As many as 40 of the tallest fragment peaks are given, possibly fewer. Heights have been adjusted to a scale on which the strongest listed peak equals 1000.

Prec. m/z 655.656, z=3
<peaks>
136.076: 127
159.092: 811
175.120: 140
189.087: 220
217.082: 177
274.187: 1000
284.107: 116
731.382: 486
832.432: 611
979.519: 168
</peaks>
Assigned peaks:
| m/z | ion |
|---|---|
| 274.187 | y2 |
| 159.092 | immonium W |
| 832.432 | y7 |
| 731.382 | y6 |
| 189.087 | a2 |
| 217.082 | b2 |
| 175.120 | y1 |
Leading candidate: SEWNELNLFTGWVDVR - highly likely
Chemical formula: C90H129N23O27; Theoretical neutral mass: 1963.9428 Da

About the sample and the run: Species: Microbacterium sp. Conditions of this sample: strain: HG3. The peptides result from digestion with trypsin. Recorded on Q Exactive HF.